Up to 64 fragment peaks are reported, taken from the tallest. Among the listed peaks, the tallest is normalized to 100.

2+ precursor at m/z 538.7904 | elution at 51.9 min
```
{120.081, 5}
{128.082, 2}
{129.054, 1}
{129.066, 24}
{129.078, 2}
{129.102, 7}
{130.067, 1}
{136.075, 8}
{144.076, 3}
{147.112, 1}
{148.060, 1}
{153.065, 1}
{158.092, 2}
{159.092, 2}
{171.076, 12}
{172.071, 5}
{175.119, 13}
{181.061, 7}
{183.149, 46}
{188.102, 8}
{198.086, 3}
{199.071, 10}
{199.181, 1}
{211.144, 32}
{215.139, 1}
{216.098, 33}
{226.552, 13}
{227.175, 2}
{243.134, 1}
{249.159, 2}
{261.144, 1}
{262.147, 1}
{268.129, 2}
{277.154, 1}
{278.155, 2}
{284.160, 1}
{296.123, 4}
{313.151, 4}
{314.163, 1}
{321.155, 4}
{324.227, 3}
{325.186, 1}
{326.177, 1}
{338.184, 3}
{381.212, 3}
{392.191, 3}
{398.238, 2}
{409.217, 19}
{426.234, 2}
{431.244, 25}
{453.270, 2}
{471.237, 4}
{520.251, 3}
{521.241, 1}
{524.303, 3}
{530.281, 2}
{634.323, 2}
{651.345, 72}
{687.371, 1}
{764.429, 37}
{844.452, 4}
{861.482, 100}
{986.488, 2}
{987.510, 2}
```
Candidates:
#1 TNPLIEAYR	99%
Mods: none
Molecular formula: C48H77N13O15
Calculated mass: 1075.5662 Da
Share of listed intensity explained: 80%
From protein: ABC transporter substrate-binding protein (CBS1_04840, A0ABX5QRL8)
Organism: Fervidobacterium changbaicum
Peak identities: [(136.075, "immonium Y"), (158.092, "y(1)-17"), (175.119, "y(1)"), (183.149, "int PL-28"), (188.102, "a(2)"), (198.086, "b(2)-18"), (199.071, "b(2)-17"), (199.181, "int LI-28"), (211.144, "int PL"), (215.139, "int IE-28"), (216.098, "b(2)"), (227.175, "int LI"), (243.134, "int IE"), (296.123, "b(3)-17"), (313.151, "b(3)"), (321.155, "y(2)-17"), (324.227, "int PLI"), (325.186, "int NPL"), (326.177, "y(5)^2+"), (338.184, "y(2)"), (392.191, "y(3)-17"), (398.238, "a(4)"), (409.217, "y(3)"), (426.234, "b(4)"), (431.244, "y(7)^2+"), (453.270, "int PLIE"), (520.251, "y(4)-18"), (524.303, "int PLIEA"), (530.281, "parent-17^2+"), (634.323, "y(5)-17"), (651.345, "y(5)"), (687.371, "int PLIEAY"), (764.429, "y(6)"), (844.452, "y(7)-17"), (861.482, "y(7)")]

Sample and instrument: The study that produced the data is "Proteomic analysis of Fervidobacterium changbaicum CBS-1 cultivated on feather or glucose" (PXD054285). The sample was prepared from Fervidobacterium changbaicum. Recorded for this sample: strain: CBS-1; genome: CP026721. Peptides were generated by digestion with trypsin. The instrument was Orbitrap Exploris 480.